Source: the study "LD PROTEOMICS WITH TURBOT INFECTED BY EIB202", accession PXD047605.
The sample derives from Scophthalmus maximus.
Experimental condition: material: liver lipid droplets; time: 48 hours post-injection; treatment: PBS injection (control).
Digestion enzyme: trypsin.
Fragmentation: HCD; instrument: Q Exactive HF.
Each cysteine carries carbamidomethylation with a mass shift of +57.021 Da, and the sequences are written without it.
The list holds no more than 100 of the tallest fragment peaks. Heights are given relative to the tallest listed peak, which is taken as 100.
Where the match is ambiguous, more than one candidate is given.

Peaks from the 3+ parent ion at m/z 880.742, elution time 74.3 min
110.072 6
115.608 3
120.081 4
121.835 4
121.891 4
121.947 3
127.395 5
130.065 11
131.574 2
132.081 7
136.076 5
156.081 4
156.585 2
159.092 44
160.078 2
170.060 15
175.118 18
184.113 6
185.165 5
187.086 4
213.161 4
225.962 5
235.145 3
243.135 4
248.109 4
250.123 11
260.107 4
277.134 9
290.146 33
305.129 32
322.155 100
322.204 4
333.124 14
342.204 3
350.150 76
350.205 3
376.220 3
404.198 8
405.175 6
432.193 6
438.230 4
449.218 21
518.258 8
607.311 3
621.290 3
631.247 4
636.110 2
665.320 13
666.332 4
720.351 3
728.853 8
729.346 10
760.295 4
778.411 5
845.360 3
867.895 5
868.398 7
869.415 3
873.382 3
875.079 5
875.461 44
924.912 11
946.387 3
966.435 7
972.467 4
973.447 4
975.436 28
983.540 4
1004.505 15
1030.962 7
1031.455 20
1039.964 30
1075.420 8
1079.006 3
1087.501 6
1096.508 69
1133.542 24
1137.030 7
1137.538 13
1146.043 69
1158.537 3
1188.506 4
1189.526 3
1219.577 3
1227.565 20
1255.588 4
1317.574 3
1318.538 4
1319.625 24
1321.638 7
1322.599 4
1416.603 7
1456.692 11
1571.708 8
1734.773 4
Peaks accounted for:
175.118 y1 +R
290.146 y2 +D
405.175 y3 +D
518.258 y4 +L
665.320 y5 +F
778.411 y6 +L
875.461 y7 +P
438.230 y7++
1004.505 y8 +E
1133.542 y9 +E
1319.625 y10 +W
1456.692 y11 +H
728.853 y11++
1571.708 y12 +D
1734.773 y13 +Y
867.895 y13++
924.912 y14++ +N
975.436 y15++ +T
1039.964 y16++ +E
1096.508 y17++ +L
1146.043 y18++ +V
1227.565 y19++ +Y
350.150 b2 +WY
449.218 b3 +V
966.435 y15-H2O++
1030.962 y16-H2O++
1031.455 y16-NH3++
1087.501 y17-H2O++
1137.030 y18-H2O++
1137.538 y18-NH3++
322.155 a2
875.079 p-NH3+++
185.165 internal VL-CO
213.161 internal VL
243.135 internal LE
342.204 internal VLE
110.072 imm(H)
120.081 imm(F)
136.076 imm(Y)
159.092 imm(W)
868.398 y13++ iso1
First choice: WYVLETNYDHWEEPLFLDDR, 0.99
Calculated mass: 2639.1969 Da | Matched intensity: 74% | Bonds covered: 19 of 19 | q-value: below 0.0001